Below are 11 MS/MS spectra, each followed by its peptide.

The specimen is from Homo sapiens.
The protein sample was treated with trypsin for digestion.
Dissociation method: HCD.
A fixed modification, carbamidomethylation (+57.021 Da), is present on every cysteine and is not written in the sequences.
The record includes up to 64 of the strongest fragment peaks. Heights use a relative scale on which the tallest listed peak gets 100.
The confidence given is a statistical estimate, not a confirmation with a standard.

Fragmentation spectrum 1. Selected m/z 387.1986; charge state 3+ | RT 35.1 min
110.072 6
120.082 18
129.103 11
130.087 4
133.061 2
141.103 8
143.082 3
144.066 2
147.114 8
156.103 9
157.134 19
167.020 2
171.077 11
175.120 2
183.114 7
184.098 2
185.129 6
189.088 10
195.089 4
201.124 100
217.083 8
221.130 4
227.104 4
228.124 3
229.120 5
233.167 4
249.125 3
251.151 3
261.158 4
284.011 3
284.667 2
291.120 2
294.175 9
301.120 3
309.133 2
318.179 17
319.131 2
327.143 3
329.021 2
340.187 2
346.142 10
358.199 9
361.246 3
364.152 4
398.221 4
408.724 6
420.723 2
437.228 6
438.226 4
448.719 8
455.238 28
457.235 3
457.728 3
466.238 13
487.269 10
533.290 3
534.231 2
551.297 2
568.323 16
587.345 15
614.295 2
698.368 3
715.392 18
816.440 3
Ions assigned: 147.11 y1+ +K; 261.16 y2+ +N; 318.18 y3+ +G; 455.24 y4+ +H; 228.12 y4++; 568.32 y5+ +I; 284.67 y5++; 715.39 y6+ +F; 358.20 y6++; 816.44 y7+ +T; 408.72 y7++; 466.24 y8++ +N[Deamidated]; 229.12 b2+ +DI; 129.10 y1-H2O+; 130.09 y1-NH3+; 437.23 y4-H2O+; 551.30 y5-NH3+; 698.37 y6-NH3+; 457.24 y8-H2O++; 457.73 y8-NH3++; 201.12 a2+; 189.09 int(N[Deamidated]T-CO); 195.09 int(HG); 217.08 int(N[Deamidated]T); 221.13 int(TF-CO); 249.13 int(TF); 251.15 int(IH); 309.13 int(HGN); 346.14 int(N[Deamidated]TF-H2O); 364.15 int(N[Deamidated]TF); 398.22 int(FIH); 110.07 imm. H; 120.08 imm. F
Putative IDs:
#1 DIN[Deamidated]TFIHGNK	99%
Modifications: deamidation on N3

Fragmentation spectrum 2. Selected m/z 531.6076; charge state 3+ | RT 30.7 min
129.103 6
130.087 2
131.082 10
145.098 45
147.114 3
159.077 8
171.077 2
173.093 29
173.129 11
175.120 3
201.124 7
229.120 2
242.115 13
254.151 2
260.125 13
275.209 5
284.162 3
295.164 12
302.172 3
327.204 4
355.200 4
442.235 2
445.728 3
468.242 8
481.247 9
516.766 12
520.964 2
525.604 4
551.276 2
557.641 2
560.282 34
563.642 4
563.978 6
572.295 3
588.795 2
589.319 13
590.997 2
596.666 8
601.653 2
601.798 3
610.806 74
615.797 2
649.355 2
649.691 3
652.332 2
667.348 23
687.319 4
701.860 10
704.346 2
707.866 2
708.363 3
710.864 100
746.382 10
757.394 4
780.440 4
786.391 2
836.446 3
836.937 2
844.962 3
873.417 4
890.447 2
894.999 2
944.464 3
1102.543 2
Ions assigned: 175.12 y1+ +R; 589.32 y5+; 295.16 y5++; 704.35 y6+ +D; 890.45 y8+ +SV; 445.73 y8++; 481.25 y9++ +A; 516.77 y10++ +A; 560.28 y11++ +S; 610.81 y12++ +T; 667.35 y13++ +L; 710.86 y14++ +S; 746.38 y15++ +A; 173.09 b2+ +TA; 260.13 b3+ +S; 572.30 y5-NH3+; 687.32 y6-NH3+; 786.39 y7-NH3+; 873.42 y8-NH3+; 944.46 y9-NH3+; 551.28 y11-H2O++; 601.80 y12-H2O++; 701.86 y14-H2O++; 242.12 b3-H2O+; 355.20 b4-H2O+; 145.10 a2+; 525.60 precursor-H2O+++; 131.08 int(AS-CO); 159.08 int(AS); 173.13 int(SL-CO); 201.12 int(SL); 284.16 int(SLT-H2O); 302.17 int(SLT)
Putative IDs:
#1 TASLTSAASVDGNRSR	99%
Modifications: none

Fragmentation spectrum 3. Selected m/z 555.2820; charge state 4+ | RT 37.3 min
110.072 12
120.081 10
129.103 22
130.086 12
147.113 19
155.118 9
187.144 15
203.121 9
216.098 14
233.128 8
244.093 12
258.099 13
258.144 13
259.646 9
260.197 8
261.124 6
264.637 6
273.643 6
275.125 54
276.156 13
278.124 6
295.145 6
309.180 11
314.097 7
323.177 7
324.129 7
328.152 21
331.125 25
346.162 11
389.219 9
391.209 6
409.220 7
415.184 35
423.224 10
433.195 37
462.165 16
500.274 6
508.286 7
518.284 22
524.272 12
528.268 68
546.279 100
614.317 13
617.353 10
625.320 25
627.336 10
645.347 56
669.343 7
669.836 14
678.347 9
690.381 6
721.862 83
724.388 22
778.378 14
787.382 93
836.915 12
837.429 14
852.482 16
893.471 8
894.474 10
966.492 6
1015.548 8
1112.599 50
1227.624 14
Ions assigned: 147.11 y1+ +K; 276.16 y2+ +E; 423.22 y3+ +F; 524.27 y4+ +T; 625.32 y5+ +T; 724.39 y6+ +V; 852.48 y7+ +K; 1015.55 y8+ +Y; 1112.60 y9+ +P; 1227.62 y10+ +D; 614.32 y10++; 678.35 y11++ +Q; 721.86 y12++ +S; 787.38 y13++ +M; 836.92 y14++ +V; 275.13 b2+ +HH; 346.16 b3+ +A; 433.20 b4+ +S; 546.28 b5+ +L; 273.64 b5++; 645.35 b6+ +V; 323.18 b6++; 129.10 y1-H2O+; 130.09 y1-NH3+; 258.14 y2-H2O+; 669.34 y11-H2O++; 669.84 y11-NH3++; 778.38 y13-H2O++; 328.15 b3-H2O+; 415.18 b4-H2O+; 528.27 b5-H2O+; 264.64 b5-H2O++; 627.34 b6-H2O+; 518.28 a5+; 617.35 a6+; 216.10 int(SQ); 233.13 int(PY-CO); 244.09 int(QD); 261.12 int(PY); 331.13 int(SQD); 389.22 int(PYK); 409.22 int(HASL); 462.17 int(MSQD); 690.38 int(PYKVTT); 110.07 imm. H; 120.08 imm. F
Putative IDs:
#1 HHASLVMSQDPYKVTTFEK	99%
Modifications: none

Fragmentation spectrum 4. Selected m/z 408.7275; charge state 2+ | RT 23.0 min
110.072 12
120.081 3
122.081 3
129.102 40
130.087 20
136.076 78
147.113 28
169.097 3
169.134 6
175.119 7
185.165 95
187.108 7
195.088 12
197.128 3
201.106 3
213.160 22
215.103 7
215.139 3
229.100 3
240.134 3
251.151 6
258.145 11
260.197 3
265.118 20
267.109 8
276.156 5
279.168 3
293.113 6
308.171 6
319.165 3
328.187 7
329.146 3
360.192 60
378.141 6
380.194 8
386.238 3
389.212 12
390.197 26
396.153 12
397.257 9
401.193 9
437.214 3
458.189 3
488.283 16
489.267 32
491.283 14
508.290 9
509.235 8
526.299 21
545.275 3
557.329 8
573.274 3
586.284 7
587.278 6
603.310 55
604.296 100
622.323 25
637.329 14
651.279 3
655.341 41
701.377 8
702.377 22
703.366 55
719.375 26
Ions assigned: 147.11 y1+ +K; 276.16 y2+ +Q[Deamidated]; 390.20 y4+ +GG; 489.27 y5+ +V; 604.30 y6+ +D; 703.37 y7+ +V; 213.16 b2+ +IV; 328.19 b3+ +D; 129.10 y1-H2O+; 130.09 y1-NH3+; 258.15 y2-H2O+; 586.28 y6-H2O+; 185.17 a2+; 329.15 int(DVGG)
Putative IDs:
#1 IVDVGGQ[Deamidated]K	99%
Modifications: deamidation on Q7

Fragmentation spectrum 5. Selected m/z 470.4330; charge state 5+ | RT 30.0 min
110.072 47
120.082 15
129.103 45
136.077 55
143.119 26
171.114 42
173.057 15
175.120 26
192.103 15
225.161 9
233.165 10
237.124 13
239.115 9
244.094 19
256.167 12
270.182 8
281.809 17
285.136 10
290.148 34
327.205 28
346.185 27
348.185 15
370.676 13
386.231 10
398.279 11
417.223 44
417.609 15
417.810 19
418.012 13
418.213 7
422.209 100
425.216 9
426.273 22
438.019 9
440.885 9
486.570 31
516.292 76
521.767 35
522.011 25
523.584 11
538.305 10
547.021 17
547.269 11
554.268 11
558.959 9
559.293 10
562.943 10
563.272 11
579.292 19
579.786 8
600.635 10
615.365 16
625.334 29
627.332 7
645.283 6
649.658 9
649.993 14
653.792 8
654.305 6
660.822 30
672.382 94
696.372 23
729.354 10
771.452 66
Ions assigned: 175.12 y1+ +R; 290.15 y2+ +D; 422.21 y7++; 281.81 y7+++; 348.19 y9+++ +AK; 579.29 y10++ +D; 660.82 y11++ +Y; 440.89 y11+++; 729.35 y12++ +H; 486.57 y12+++; 562.94 y14+++ +TQ; 600.64 y15+++ +L; 649.66 y16+++ +F; 417.61 y17^5 +H; 645.28 b10-NH3++; 237.12 a2+; 554.27 int(PQGRD); 110.07 imm. H; 120.08 imm. F; 136.08 imm. Y; 417.81 y17^5 13C; 418.01 y17^5 13C2; 418.21 y17^5 13C3; 563.27 y14+++ 13C; 649.99 y16+++ 13C
Putative IDs:
#1 YTHFLTQHYDAKPQGRDDR	99%
Modifications: none

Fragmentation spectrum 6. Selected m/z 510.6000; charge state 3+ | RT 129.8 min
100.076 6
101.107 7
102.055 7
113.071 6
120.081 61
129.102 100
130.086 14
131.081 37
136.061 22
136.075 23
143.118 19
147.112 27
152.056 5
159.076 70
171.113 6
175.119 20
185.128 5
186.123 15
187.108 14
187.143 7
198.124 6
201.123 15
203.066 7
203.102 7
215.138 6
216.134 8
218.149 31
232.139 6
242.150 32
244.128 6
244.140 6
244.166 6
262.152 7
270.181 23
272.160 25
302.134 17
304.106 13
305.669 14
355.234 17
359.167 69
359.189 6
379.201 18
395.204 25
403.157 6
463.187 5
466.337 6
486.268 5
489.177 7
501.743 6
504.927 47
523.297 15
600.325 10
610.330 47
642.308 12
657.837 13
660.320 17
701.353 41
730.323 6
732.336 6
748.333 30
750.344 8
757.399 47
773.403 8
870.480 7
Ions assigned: 175.12 y1+ +R; 232.14 y2+ +G; 395.20 y3+ +Y; 523.30 y4+ +K; 262.15 y4++; 610.33 y5+ +S; 305.67 y5++; 757.40 y6+ +F; 379.20 y6++; 870.48 y7+ +I; 486.27 y8++ +T; 600.33 y10++ +VE; 657.84 y11++ +D; 701.35 y12++ +S; 216.13 b2+ +KS; 660.32 b6+; 773.40 b7+ +I; 198.12 b2-H2O+; 642.31 b6-H2O+; 101.11 a1+; 504.93 precursor-NH3+++; 302.13 int(SDV); 102.06 imm. E; 120.08 imm. F; 136.08 imm. Y
Putative IDs:
#1 KSDVETIFSKYGR	90%
Modifications: none

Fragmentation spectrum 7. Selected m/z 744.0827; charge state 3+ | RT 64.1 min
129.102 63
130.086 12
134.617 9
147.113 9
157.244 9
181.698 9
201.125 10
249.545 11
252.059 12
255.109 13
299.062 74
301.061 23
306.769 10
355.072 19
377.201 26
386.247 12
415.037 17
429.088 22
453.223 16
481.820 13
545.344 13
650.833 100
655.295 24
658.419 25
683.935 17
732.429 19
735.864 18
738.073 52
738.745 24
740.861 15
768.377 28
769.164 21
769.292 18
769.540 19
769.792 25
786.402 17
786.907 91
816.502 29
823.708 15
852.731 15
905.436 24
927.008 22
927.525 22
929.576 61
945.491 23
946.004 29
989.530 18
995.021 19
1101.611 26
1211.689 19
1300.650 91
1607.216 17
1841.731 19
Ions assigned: 147.11 y1+ +K; 377.20 y3+ +TE; 655.30 y5+ +YD; 768.38 y6+ +I; 905.44 y7+ +H; 453.22 y7++; 1300.65 y11+; 650.83 y11++; 786.40 y14++ +SAI; 545.34 b5+; 658.42 b6+ +I; 816.50 b8+ +SA; 929.58 b9+ +I; 927.01 b17++; 129.10 y1-H2O+; 130.09 y1-NH3+; 738.07 precursor-NH3+++; 201.13 int(IS); 786.91 y14++ 13C
Putative IDs:
#1 KLVGFISAIPANIHIYDTEK with an M+1 precursor	90%
Modifications: none

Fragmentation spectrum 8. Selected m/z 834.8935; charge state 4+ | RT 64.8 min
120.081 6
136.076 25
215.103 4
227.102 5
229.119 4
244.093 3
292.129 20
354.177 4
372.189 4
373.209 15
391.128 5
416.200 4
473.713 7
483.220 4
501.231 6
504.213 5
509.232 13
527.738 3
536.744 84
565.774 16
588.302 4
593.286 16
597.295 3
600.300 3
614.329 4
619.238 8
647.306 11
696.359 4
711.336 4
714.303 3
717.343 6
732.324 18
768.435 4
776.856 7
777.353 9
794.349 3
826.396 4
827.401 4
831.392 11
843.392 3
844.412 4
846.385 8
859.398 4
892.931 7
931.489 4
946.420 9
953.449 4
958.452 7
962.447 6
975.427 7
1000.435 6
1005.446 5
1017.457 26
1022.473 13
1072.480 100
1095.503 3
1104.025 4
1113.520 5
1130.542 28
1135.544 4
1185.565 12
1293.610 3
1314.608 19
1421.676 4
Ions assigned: 373.21 y3+ +PEK; 588.30 y5+ +NT; 717.34 y6+ +E; 846.39 y7+ +E; 975.43 y8+ +E; 1072.48 y9+ +P; 536.74 y9++; 1185.57 y10+ +L; 593.29 y10++; 1314.61 y11+ +E; 843.39 y15++; 892.93 y16++ +V; 958.45 y17++ +M; 1022.47 y18++ +Q; 244.09 b2+ +NE; 391.13 b3+ +M[Oxidation]; 504.21 b4+ +L; 619.24 b5+ +D; 732.32 b6+ +I; 831.39 b7+ +V; 946.42 b8+ +D; 1017.46 b9+ +A; 1130.54 b10+ +I; 1293.61 b11+ +Y; 1421.68 b12+ +Q; 229.12 y4-NH3++; 527.74 y9-H2O++; 1095.50 y19-NH3++; 1000.44 b9-NH3+; 1113.52 b10-NH3+; 215.10 int(VD); 227.10 int(PE); 292.13 int(YQ); 372.19 int(VGNT); 416.20 int(QMVG); 136.08 imm. Y
Putative IDs:
#1 NEM[Oxidation]LDIVDAIYQMVGNTVELPEEENTPEK	99%
Modifications: oxidation on M3

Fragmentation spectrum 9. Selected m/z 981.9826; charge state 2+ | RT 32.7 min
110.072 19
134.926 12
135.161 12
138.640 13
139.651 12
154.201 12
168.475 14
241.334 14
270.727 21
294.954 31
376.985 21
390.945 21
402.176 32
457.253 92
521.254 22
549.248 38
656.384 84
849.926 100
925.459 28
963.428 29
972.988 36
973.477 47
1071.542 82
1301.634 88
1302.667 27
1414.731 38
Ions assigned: 457.25 y4+; 656.38 y6+ +AK; 1071.54 y9+ +HYD; 1301.63 y11+ +TQ[Deamidated]; 1414.73 y12+ +L; 849.93 y14++ +HF; 402.18 b3+ +YTH; 549.25 b4+ +F; 521.25 a4+; 972.99 precursor-H2O++; 973.48 precursor-NH3++; 110.07 imm. H
Putative IDs:
#1 YTHFLTQ[Deamidated]HYDAKPQGR	90%
Modifications: deamidation on Q7

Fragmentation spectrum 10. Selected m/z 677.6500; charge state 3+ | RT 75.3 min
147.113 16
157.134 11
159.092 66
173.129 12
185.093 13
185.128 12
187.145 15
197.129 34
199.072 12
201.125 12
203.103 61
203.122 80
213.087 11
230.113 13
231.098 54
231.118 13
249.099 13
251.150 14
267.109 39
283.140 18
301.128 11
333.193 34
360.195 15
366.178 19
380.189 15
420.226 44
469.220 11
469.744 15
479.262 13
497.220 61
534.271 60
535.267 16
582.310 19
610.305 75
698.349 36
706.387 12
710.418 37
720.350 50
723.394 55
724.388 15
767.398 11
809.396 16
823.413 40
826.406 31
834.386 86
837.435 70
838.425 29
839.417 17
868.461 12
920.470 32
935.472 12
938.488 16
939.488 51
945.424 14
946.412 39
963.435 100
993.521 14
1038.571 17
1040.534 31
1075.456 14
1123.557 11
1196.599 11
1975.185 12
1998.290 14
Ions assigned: 147.11 y1+ +K; 333.19 y2+ +W; 420.23 y3+ +S; 534.27 y4+ +N; 720.35 y5+ +W; 834.39 y6+ +N; 963.44 y7+ +E; 231.12 b2+ +MV; 497.22 b4+ +EH; 610.31 b5+ +I; 723.39 b6+ +L; 837.44 b7+ +N; 938.49 b8+ +T; 469.74 b8++; 945.42 y7-H2O+; 946.41 y7-NH3+; 1075.46 y8-NH3+; 920.47 b8-H2O+; 203.12 a2+; 582.31 a5+; 203.10 int(TE-CO); 213.09 int(TE-H2O); 231.10 int(TE); 249.10 int(EH-H2O); 251.15 int(HI); 267.11 int(EH); 301.13 int(NW); 366.18 int(VEH); 479.26 int(VEHI); 159.09 imm. W; 939.49 b8+ 13C
Putative IDs:
#1 MVEHILNTEENWNSWK with an M+1 precursor	90%
Modifications: none

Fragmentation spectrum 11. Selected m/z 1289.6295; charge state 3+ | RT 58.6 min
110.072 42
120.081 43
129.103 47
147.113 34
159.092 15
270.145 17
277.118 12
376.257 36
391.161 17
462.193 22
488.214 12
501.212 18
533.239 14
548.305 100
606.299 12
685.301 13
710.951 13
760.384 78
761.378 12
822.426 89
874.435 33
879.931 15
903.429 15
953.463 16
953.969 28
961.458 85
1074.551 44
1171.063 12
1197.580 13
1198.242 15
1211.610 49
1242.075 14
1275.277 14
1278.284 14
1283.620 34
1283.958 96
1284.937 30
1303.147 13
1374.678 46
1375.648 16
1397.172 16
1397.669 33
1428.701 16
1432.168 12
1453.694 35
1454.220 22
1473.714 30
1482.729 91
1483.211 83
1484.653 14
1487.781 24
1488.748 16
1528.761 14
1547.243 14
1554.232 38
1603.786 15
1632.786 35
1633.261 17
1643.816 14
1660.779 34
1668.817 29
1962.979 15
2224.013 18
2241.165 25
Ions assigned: 147.11 y1+ +K; 376.26 y3+ +KT; 548.31 y5+ +GD; 760.38 y7+ +PN[Deamidated]; 874.44 y8+ +N; 961.46 y9+ +S; 1074.55 y10+ +I; 1211.61 y11+ +H; 606.30 y11++; 1374.68 y12+ +Y; 1643.82 y15+ +GVL; 822.43 y15++; 879.93 y16++ +D; 953.46 y17++ +F; 1482.73 y27++; 1603.79 y29++ +NK; 1197.58 y34+++; 277.12 b2+ +FE; 391.16 b3+ +N; 462.19 b4+ +A; 533.24 b5+ +A; 903.43 b9+; 1428.70 b14+; 2224.01 b21+; 1397.17 b26++; 1453.69 b27++ +I; 1554.23 b29++ +SN; 129.10 y1-H2O+; 1473.71 y27-H2O++; 1283.62 precursor-H2O+++; 1283.96 precursor-NH3+++; 110.07 imm. H; 120.08 imm. F; 953.97 y17++ 13C; 1397.67 b26++ 13C
Putative IDs:
#1 FENAAAGNKPEAVEVTFADFDGVLYHISNPN[Deamidated]GDKTK	99%
Modifications: deamidation on N31